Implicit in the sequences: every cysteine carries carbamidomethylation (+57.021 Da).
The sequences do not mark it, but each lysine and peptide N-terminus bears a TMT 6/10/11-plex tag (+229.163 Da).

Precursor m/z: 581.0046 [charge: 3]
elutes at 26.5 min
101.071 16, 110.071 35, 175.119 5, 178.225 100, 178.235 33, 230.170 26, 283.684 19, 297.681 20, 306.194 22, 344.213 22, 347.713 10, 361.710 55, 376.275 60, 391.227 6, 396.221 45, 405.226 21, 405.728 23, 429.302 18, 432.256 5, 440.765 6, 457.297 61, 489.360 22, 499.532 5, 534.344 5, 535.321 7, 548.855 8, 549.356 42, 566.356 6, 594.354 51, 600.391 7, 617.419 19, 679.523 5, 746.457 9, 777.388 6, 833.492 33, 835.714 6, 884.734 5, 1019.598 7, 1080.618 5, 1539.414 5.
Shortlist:
* NIHQSVSEQIK, 99%
PTMs: only the fixed ones; Molecular formula: C70[13C]8H131N19[15N]2O23; Theoretical neutral mass: 1739.9936 Da; Matched intensity: 62%; Bonds covered: 10 of 10; Source protein: Calcium/calmodulin-dependent protein kinase type 1 (Camk1, Q63450); Organism: Rattus norvegicus; Measured neutral mass: 1739.992 Da; Order taken from the database: none
Explained peaks: 457.297 is b2; 376.275 is y1; 361.710 is b4++; 594.354 is b3; 396.221 is b5-H2O++; 110.071 is imm. H; 833.492 is y5; 230.170 is intact tag; 489.360 is y2; 344.213 is b1; 405.226 is b5++; 297.681 is b3++; 617.419 is y3; 429.302 is a2; 101.071 is imm. Q; 746.457 is y4; 600.391 is y3-NH3; 1019.598 is y7; 566.356 is a3

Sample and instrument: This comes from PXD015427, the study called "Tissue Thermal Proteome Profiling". The sample material stems from Rattus norvegicus. Protein cleavage by trypsin. Recorded with HCD fragmentation (instrument: Q Exactive).